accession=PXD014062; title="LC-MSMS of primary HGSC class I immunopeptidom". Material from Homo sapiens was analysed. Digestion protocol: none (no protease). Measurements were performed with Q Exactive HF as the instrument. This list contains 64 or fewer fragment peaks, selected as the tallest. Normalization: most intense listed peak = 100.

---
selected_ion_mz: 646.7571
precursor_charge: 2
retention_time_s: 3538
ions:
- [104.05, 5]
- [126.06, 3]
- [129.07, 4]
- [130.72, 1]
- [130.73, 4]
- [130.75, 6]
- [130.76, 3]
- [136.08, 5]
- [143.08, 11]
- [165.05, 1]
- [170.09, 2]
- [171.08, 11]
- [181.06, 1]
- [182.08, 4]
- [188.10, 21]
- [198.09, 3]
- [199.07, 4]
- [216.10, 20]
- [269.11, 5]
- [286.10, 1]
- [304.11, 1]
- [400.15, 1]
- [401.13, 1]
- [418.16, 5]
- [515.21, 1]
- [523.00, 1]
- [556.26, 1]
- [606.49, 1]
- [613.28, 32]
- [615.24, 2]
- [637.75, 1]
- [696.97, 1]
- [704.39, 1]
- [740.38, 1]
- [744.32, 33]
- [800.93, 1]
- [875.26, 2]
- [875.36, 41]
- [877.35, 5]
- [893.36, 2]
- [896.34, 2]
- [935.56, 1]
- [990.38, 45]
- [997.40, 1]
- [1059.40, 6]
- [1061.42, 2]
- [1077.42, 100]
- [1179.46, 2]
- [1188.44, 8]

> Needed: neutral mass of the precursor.
Take the m/z, subtract 1.00728, multiply what remains by 2, and you get 1291.500 Da.

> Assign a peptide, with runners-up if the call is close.
NTSDMMGRMSY (99%)

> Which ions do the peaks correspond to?
104.05 imm. M, 136.08 imm. Y, 182.08 y1, 188.10 a2, 198.09 b2-H2O, 199.07 b2-NH3, 216.10 b2, 269.11 y2, 286.10 b3-NH3, 304.11 TSD internal, 401.13 b4-NH3, 418.16 b4, 556.26 y4, 613.28 y5, 637.75 prec-H2O++, 744.32 y6, 875.36 y7, 893.36 b8, 990.38 y8, 1059.40 y9-H2O, 1077.42 y9

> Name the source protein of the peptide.
AT-rich interactive domain-containing protein 1A (ARID1A, O14497), residues 1216 to 1226.

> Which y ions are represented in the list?
y1, y2, y4, y5, y6, y7, y8 and y9.